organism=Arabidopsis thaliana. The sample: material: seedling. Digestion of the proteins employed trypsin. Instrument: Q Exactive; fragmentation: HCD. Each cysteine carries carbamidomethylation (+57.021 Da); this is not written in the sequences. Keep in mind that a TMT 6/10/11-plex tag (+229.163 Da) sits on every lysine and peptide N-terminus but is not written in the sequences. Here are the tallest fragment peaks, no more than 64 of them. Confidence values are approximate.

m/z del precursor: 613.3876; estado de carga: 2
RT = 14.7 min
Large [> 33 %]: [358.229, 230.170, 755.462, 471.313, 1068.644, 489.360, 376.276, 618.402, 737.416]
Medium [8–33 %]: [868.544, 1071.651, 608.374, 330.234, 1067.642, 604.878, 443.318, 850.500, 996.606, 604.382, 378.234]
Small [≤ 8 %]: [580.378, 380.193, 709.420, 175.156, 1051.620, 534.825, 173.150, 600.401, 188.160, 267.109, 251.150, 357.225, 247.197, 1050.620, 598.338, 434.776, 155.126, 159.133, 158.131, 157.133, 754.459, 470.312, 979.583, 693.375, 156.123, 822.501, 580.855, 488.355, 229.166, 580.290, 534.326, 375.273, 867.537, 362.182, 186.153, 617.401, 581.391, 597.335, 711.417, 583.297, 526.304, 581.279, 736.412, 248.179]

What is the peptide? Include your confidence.
GALHELK
Confidence: 0.95

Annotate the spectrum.
376.276 -> y1, 489.360 -> y2, 618.402 -> y3, 755.462 -> y4, 378.234 -> y4++, 868.544 -> y5, 434.776 -> y5++, 358.229 -> b2, 471.313 -> b3, 608.374 -> b4, 737.416 -> b5, 850.500 -> b6, 330.234 -> a2, 443.318 -> a3, 580.378 -> a4, 709.420 -> a5, 822.501 -> a6, 604.382 -> p-H2O++, 604.878 -> p-NH3++, 251.150 -> int. LH, 267.109 -> int. HE, 362.182 -> int. LHE-H2O, 380.193 -> int. LHE, 230.170 -> intact tag

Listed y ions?
y1, y2, y3, y4 and y5.